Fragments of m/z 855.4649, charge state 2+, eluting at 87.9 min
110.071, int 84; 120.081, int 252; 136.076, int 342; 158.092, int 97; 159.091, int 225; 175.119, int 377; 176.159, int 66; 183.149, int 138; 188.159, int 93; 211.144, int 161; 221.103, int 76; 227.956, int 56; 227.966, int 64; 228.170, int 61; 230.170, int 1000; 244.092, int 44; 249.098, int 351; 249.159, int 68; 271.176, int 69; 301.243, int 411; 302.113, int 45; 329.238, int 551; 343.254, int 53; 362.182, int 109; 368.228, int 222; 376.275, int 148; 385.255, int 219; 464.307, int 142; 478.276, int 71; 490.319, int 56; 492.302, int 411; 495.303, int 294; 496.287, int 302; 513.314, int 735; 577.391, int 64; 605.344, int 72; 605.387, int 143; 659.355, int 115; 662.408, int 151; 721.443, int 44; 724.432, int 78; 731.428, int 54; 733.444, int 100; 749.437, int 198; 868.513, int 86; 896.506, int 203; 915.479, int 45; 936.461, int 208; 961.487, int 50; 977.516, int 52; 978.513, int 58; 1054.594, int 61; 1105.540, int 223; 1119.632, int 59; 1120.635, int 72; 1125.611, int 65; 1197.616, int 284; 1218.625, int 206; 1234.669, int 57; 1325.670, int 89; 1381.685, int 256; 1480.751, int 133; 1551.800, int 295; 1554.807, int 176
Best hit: [TMT6plex]-VYIGSFWDQPLR
ID confidence: secure, 99%
Not ruled out: none close
Modified residues: a TMT 6/10/11-plex tag on the N-terminus | Chemical formula: C79[13C]4H121N18[15N]O20 | Theoretical neutral mass: 1708.9140 Da | Bonds covered: 9 of 11 | Protein: AT21416p (Past1, Q8T8W3) | Location: 255-266 | Stretches of unproven order: W7-D8, P10-L11
Identified fragments: y1+ 175.119; y3+ 385.255; y4+ 513.314; y7+ 961.487; y9+ 1105.540; y10+ 1218.625; y11+ 1381.685; b1+ 329.238; b2+ 492.302; b3+ 605.387; b4+ 662.408; b5+ 749.437; b6+ 896.506; b8+ 1197.616; b9+ 1325.670; y1-NH3+ 158.092; y2-NH3+ 271.176; y3-NH3+ 368.228; y4-H2O+ 495.303; y4-NH3+ 496.287; b5-H2O+ 731.428; a1+ 301.243; a2+ 464.307; a3+ 577.391; a5+ 721.443; a6+ 868.513; internal-PL-CO 183.149; internal-PL 211.144; internal-DQ 244.092; internal-WD 302.113; immonium F 120.081; immonium Y 136.076; immonium W 159.091; tag ion 230.170

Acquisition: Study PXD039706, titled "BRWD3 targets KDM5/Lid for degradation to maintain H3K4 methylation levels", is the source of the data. The biological source of the sample is Drosophila melanogaster. Conditions of this sample: material: embryos; time: 18-24 h after egg laying; extract: anti-HA immunoprecipitation; mixed conditions: BRWD3-HA IP and Oregon-R control IP, 3 replicates each. Proteolysis was carried out with trypsin. Spectra were acquired by HCD fragmentation; the instrument was Orbitrap Fusion.